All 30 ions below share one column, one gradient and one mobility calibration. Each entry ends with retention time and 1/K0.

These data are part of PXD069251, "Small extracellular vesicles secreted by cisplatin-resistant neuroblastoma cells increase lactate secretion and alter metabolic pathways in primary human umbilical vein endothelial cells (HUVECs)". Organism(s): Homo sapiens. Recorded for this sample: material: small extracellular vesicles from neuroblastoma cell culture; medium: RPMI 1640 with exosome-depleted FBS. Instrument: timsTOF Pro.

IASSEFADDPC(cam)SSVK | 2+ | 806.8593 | 22.2 min | 1.039
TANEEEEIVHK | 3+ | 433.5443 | 11.5 min | 0.727
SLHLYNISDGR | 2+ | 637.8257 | 23.3 min | 0.940
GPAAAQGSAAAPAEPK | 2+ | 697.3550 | 11.4 min | 0.983
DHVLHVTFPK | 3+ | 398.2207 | 22.0 min | 0.775
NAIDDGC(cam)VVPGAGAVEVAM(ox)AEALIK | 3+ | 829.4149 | 49.1 min | 1.125
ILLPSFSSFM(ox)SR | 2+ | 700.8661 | 44.4 min | 0.993
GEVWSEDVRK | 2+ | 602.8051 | 15.1 min | 0.898
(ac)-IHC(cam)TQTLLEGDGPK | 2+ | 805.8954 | 26.4 min | 1.058
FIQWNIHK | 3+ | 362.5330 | 24.4 min | 0.688
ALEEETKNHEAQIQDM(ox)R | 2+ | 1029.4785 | 12.5 min | 1.177
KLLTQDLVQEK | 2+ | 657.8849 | 21.5 min | 0.979
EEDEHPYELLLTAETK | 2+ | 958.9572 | 35.8 min | 1.149
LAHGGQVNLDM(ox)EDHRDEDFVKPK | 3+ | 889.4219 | 16.9 min | 1.071
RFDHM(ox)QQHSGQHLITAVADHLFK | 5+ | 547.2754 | 28.0 min | 0.849
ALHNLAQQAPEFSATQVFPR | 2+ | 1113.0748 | 35.9 min | 1.230
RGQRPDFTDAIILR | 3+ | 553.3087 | 28.8 min | 0.851
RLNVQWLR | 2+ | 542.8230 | 25.6 min | 0.869
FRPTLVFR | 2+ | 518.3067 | 27.0 min | 0.875
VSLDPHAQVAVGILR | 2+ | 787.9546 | 34.0 min | 1.054
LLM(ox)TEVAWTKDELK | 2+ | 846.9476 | 31.4 min | 1.143
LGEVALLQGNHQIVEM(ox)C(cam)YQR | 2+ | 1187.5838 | 32.4 min | 1.317
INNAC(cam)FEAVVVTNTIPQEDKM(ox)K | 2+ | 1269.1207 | 33.9 min | 1.367
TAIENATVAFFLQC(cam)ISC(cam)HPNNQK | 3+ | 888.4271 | 50.9 min | 1.086
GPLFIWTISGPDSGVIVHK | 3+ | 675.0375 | 48.0 min | 0.952
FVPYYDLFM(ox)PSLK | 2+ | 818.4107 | 49.5 min | 1.086
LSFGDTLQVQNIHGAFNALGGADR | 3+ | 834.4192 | 44.4 min | 0.945
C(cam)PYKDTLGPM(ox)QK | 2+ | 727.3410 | 11.7 min | 1.008
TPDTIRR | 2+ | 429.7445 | 8.8 min | 0.776
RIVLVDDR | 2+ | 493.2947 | 15.8 min | 0.843